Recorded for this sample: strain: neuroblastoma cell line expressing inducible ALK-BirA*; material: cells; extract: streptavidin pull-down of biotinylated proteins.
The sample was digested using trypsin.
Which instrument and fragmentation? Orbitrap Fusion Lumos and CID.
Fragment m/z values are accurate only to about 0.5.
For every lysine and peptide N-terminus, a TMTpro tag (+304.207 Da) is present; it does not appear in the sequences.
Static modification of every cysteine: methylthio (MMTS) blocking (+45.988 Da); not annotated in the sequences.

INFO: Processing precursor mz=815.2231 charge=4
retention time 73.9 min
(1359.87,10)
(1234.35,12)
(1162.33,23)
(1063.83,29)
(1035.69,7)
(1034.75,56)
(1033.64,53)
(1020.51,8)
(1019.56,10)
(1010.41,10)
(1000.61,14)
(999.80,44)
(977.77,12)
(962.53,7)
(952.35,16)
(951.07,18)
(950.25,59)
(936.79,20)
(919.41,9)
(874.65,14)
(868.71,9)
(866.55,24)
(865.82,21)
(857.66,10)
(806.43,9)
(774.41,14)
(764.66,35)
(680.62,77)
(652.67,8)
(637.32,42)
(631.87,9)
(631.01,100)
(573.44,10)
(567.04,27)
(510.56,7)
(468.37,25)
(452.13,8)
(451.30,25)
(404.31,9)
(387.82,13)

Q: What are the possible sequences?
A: VVKPLDVPAPSLEGDLGSTHWK [very high]

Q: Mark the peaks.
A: b6 2+ = 631.01, b7 2+ = 680.62, y15 2+ = 950.25, y16 2+ = 999.80, y2 = 637.32, b9 2+ = 764.66, b15 2+ = 1063.83, y7 2+ = 567.04, y1 = 451.30, b3 2+ = 468.37, y19 2+ = 1162.33, y13 2+ = 865.82, b21 3+ = 936.79, y21 3+ = 952.35, y3 = 774.41, b20 3+ = 874.65, y3 2+ = 387.82, b13 2+ = 977.77, b7 = 1359.87, b5 2+ = 573.44, y6 = 1019.56, b1 = 404.31, y20 3+ = 919.41, y1 isotope = 452.13, y5 = 962.53

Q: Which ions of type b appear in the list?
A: b1, b3, b5, b6, b7, b9, b13, b15, b20 and b21.